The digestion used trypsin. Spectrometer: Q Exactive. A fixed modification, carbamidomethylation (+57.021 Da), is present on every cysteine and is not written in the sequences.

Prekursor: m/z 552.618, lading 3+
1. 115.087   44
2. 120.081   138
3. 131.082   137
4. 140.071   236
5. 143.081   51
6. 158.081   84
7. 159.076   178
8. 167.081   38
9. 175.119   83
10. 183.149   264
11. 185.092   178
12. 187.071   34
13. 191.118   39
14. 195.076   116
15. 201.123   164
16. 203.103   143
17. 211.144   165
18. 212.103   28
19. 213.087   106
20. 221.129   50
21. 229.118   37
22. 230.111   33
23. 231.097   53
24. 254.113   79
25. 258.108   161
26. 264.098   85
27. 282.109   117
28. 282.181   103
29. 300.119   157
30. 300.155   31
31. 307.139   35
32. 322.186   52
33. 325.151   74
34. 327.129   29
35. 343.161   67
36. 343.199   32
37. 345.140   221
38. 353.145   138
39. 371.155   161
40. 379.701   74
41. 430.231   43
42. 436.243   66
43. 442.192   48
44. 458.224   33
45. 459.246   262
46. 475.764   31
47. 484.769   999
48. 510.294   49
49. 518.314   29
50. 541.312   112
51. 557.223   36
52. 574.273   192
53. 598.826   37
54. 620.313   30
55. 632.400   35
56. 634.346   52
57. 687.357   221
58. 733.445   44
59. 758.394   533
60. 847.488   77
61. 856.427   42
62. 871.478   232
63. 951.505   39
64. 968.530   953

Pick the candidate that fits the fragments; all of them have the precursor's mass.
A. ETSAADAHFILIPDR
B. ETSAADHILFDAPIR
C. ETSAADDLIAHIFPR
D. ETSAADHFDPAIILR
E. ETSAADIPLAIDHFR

E. Matched b and y ions by option: 5 for A, 5 for B, 5 for C, 5 for D and 15 for E.

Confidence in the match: 99%
Marked peaks:
* 175.119 = y1
* 322.186 = y2
* 459.246 = y3
* 574.273 = y4
* 687.357 = y5
* 758.394 = y6
* 379.701 = y6 2+
* 871.478 = y7
* 436.243 = y7 2+
* 968.530 = y8
* 484.769 = y8 2+
* 541.312 = y9 2+
* 598.826 = y10 2+
* 634.346 = y11 2+
* 231.097 = b2
* 951.505 = y8-NH3
* 475.764 = y8-H2O 2+
* 213.087 = b2-H2O
* 300.119 = b3-H2O
* 371.155 = b4-H2O
* 442.192 = b5-H2O
* 557.223 = b6-H2O
* 203.103 = a2
* 115.087 = internal AA-CO
* 131.082 = internal SA-CO
* 143.081 = internal AA
* 159.076 = internal SA
* 183.149 = internal IP-CO
* 187.071 = internal AD
* 201.123 = internal DI-CO
* 211.144 = internal IP
* 229.118 = internal DI
* 258.108 = internal AAD
* 282.181 = internal PLA
* 300.155 = internal ADI
* 345.140 = internal SAAD
* 510.294 = internal PLAID
* 120.081 = immonium F